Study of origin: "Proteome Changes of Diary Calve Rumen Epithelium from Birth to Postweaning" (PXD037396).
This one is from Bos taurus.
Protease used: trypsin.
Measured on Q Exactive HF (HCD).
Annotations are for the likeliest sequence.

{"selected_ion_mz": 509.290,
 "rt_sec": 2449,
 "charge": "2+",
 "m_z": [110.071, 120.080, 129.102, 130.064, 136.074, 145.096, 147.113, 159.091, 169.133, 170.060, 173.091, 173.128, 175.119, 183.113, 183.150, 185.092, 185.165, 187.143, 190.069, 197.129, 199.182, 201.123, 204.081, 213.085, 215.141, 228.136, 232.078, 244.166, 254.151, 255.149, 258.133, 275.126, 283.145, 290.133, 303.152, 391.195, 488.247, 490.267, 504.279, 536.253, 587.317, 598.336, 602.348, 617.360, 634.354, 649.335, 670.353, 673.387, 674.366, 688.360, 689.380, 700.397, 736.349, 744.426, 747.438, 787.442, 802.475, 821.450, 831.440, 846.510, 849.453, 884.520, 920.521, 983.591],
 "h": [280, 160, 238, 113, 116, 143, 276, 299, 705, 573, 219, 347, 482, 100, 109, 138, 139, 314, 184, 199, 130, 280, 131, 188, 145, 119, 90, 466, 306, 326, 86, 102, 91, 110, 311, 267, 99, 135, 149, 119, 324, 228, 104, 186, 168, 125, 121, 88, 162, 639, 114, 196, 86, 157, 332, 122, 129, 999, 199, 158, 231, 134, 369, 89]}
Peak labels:
120.080	Imm-F
169.133	a2
175.119	y1
197.129	b2
254.151	b3
391.195	y3
504.279	y4
617.360	y5
821.450	y7
920.521	y8
Assignment: PVGFLLSER 99%
Mods: none
Calculated monoisotopic mass: 1016.5655 Da
Matched intensity: 27%
Bonds covered: 7 of 8
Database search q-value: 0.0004
From protein: BRCA2 and CDKN1A-interacting protein (BCCIP, Q2NL37)
Protein positions: 167-175
Taxon: Bos taurus